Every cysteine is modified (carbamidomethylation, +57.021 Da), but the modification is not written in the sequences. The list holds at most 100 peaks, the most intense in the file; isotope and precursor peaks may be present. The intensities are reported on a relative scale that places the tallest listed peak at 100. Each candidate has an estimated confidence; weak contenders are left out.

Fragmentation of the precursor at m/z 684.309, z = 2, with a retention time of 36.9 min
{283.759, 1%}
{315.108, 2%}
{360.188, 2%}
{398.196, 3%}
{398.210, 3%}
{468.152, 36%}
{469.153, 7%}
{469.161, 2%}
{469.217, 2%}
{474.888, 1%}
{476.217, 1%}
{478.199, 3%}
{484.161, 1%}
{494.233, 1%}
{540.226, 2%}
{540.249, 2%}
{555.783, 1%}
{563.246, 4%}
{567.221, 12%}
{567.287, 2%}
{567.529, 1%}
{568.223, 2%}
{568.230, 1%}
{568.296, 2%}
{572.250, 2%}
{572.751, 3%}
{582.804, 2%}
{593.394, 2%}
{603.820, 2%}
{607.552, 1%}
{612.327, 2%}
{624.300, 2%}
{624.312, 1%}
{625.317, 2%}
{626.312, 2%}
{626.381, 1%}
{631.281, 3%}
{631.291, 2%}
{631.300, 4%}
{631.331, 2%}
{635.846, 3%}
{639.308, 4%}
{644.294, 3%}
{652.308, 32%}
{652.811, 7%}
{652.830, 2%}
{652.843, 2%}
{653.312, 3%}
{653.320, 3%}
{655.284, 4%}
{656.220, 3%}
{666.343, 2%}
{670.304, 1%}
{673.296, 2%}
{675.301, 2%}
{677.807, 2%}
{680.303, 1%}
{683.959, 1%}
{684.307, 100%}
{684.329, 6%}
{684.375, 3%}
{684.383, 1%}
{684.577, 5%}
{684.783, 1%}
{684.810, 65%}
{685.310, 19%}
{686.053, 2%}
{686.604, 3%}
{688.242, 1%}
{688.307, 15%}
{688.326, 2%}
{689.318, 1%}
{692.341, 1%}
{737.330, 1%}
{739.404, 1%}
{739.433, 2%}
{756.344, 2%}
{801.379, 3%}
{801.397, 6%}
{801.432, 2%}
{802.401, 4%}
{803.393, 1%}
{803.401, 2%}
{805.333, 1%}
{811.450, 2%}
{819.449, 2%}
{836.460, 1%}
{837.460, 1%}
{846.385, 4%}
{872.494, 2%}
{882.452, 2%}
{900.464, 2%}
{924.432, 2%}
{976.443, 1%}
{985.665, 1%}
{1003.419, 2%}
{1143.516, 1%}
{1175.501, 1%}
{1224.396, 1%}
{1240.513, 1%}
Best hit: (pyro)-QLY(ph)VLGHEAM(ox)K, probability 0.99
Chemical formula: C58H91N14O20PS | Backbone bonds with an ion: 7 of 10 | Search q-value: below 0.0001 | Species: Homo sapiens | Observed mass: 1366.603 Da | Stretches of unproven order: Q1-L2, A9-K11
Fragment assignments: b3 = 468.152, b3 isotope = 469.153, y4-18 = 476.217, y4 = 494.233, y9-64(2+) = 540.249, y9-18(2+) = 563.246, b4 = 567.221, y5-64 = 567.287, b4 isotope = 568.223, y9(2+) = 572.250, y9(2+) isotope = 572.751, y6-64 = 624.312, y5 = 631.291, a5 = 652.308, y6-18 = 670.304, parent-18(2+) = 675.301, b5 = 680.303, parent(2+) = 684.307, y6 = 688.307, b6 = 737.330, y7 = 801.397, y7 isotope = 802.401, y7 2nd isotope = 803.401, y8-64 = 836.460, y8-64 isotope = 837.460, y8-18 = 882.452, y8 = 900.464, b8 = 1003.419

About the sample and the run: The sample is from Homo sapiens. Recorded for this sample: strain: HEK293T; material: cell lysate; extract: TiO2 phosphopeptide enrichment. Proteins were proteolysed with trypsin.